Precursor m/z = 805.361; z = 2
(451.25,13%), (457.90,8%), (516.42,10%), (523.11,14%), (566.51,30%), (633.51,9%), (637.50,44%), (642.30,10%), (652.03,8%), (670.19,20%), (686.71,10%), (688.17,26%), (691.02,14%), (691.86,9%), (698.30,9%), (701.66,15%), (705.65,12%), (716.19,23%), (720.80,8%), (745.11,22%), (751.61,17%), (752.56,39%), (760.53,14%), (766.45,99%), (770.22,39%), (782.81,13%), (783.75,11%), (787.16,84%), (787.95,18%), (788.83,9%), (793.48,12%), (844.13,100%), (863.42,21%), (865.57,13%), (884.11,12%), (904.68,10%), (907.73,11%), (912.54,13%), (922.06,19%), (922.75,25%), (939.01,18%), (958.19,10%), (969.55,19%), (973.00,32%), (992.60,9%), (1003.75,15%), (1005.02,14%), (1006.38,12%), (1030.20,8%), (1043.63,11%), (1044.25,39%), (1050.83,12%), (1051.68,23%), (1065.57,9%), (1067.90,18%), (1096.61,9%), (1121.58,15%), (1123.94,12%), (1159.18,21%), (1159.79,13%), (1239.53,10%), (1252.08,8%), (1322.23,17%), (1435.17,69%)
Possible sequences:
  [Gln->pyro-Glu]-QC[Carbamidomethyl]VSTEGVEADYIR (99%)
Modified residues: cyclisation to pyroglutamate on the N-terminus and carbamidomethylation on C2
Formula: C67H104N18O26S
Calculated monoisotopic mass: 1608.7090 Da
Bonds covered: 9 of 13
Order taken from the database: Q1-V3, T5-E6, I13-R14
Labelled peaks:
- y_3, 451.25
- y_5, 637.50
- y_6, 766.45
- y_11, 1239.53
- b_4, 457.90
- b_6, 688.17
- b_7, 745.11
- b_8, 844.13
- b_9, 973.00
- b_10, 1044.25
- b_11, 1159.18
- b_12, 1322.23
- b_6-18 or y_12^2, 670.19

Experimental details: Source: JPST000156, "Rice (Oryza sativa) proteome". Origin (species): Oryza sativa. Sample details: material: undifferentiated cultured cells; extract: tryptic digest. The proteins underwent trypsin digestion. Instrument of acquisition: LTQ Orbitrap. MS2 resolution: low (0.5 m/z tolerance).